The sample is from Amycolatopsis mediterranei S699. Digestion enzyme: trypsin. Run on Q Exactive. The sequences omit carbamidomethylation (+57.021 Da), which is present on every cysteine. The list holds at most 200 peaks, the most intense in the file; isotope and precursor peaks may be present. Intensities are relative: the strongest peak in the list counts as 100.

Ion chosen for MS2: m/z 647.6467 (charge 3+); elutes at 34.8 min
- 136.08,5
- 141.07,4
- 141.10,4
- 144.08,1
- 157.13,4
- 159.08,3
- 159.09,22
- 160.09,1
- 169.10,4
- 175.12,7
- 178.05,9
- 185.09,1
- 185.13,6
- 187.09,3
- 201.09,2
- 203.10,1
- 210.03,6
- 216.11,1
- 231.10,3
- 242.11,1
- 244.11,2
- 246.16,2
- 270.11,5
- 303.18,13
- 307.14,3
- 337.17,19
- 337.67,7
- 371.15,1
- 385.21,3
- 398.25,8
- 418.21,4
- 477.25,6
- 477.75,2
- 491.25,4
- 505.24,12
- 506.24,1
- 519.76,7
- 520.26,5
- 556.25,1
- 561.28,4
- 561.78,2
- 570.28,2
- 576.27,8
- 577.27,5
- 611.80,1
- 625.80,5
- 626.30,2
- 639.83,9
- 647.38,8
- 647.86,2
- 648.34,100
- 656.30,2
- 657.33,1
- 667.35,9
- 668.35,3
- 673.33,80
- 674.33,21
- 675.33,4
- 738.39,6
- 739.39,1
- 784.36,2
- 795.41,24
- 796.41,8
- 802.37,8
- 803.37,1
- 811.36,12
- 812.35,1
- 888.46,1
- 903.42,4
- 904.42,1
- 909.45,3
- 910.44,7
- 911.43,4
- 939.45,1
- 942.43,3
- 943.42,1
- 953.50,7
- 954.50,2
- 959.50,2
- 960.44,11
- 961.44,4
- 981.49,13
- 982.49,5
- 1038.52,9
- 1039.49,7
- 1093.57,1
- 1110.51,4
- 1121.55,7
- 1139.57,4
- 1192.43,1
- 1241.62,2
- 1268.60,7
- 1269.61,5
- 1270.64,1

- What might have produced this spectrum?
  AGLRPGDAGWGTEPASDAGR (prob. 0.99)

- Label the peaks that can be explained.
  141.07: internal GT-18 | 141.10: internal PA-28 | 159.08: internal GT | 159.09: imm. W | 160.09: imm. W M+1 | 169.10: internal PA | 175.12: y(1) | 203.10: internal TE-28 | 216.11: internal GW-28 | 231.10: internal TE | 244.11: internal GW | 270.11: internal PGD | 303.18: y(3) | 337.17: y(7)^2 | 337.67: y(7)^2 M+1 | 371.15: internal PASD | 398.25: b(4) | 418.21: y(4) | 491.25: b(10)^2 | 505.24: y(5) | 506.24: y(5) M+1 | 519.76: b(11)^2 | 520.26: b(11)^2 M+1 | 561.28: b(12)-18^2 | 561.78: b(12)-18^2 M+1 | 570.28: b(12)^2 | 576.27: y(6) | 625.80: b(13)-18^2 | 626.30: b(13)-18^2 M+1 | 656.30: y(7)-17 | 667.35: b(7) | 668.35: b(7) M+1 | 673.33: y(7) | 674.33: y(7) M+1 | 675.33: y(7) M+2 | 738.39: b(8) | 784.36: y(8)-18 | 795.41: b(9) | 796.41: b(9) M+1 | 802.37: y(8) | 803.37: y(8) M+1 | 811.36: b(17)-17^2 | 903.42: y(9) | 942.43: y(10)-18 | 943.42: y(10)-18 M+1 | 953.50: a(10) | 954.50: a(10) M+1 | 960.44: y(10) | 961.44: y(10) M+1 | 981.49: b(10) | 982.49: b(10) M+1 | 1038.52: b(11) | 1121.55: b(12)-18 | 1139.57: b(12) | 1268.60: b(13) | 1269.61: b(13) M+1

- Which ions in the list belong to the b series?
  b4, b7, b8, b9, b10, b11, b12 and b13.

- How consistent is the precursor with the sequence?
  We calculate m/z 647.6452, so the error is +2.4 ppm.

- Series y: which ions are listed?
  y1, y3, y4, y5, y6, y7, y8, y9 and y10.

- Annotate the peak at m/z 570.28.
  Identity of m/z 570.28: b(12)^2 - the first 12 residues (AGLRPGDAGWGT), charge 2+.